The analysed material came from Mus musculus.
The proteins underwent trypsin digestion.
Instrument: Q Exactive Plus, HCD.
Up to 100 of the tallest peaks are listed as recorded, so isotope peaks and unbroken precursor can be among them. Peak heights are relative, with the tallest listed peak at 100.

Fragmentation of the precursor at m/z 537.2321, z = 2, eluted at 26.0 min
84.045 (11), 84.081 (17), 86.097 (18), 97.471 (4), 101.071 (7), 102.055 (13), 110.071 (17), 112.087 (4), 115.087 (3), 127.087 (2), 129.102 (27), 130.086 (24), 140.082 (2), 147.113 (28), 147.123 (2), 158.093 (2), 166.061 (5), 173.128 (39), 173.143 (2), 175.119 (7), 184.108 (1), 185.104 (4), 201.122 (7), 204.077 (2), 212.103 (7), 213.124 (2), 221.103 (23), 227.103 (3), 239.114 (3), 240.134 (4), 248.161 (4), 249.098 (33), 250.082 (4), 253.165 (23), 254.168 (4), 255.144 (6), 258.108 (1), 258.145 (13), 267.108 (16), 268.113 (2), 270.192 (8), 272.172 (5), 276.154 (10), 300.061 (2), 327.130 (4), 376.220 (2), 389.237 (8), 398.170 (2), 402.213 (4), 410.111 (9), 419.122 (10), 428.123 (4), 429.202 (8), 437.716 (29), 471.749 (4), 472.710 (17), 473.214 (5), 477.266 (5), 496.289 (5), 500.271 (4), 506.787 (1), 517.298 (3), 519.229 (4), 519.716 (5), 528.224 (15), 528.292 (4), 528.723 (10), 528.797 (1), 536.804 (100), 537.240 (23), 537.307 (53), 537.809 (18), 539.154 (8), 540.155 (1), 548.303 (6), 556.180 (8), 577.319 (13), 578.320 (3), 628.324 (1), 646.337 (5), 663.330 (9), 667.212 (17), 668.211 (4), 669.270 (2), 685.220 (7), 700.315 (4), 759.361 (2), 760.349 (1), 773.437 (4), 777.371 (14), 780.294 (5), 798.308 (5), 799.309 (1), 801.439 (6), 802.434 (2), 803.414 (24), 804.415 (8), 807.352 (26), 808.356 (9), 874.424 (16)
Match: EHC(cam)EQ(deam)LEK, 60%
Peaks accounted for:
- 147.113: y1+
- 276.154: y2+
- 389.237: y3+
- 807.352: y6+
- 472.710: y7++
- 267.108: b2+
- 556.180: b4+
- 685.220: b5+
- 798.308: b6+
- 129.102: y1-H2O+
- 130.086: y1-NH3+
- 258.145: y2-H2O+
- 500.271: y4-H2O+
- 249.098: b2-H2O+
- 667.212: b5-H2O+
- 780.294: b6-H2O+
- 102.055: a1+
- 239.114: a2+
- 528.224: precursor-H2O++
- 419.122: int C(cam)EQ(deam)
- 84.045: immonium E-H2O
- 84.081: immonium K-NH3
- 86.097: immonium L/I
- 110.071: immonium H
- 268.113: b2+ iso1
- 473.214: y7++ iso1
- 528.723: precursor-H2O++ iso1
- 668.211: b5-H2O+ iso1
- 799.309: b6+ iso1
- 808.356: y6+ iso1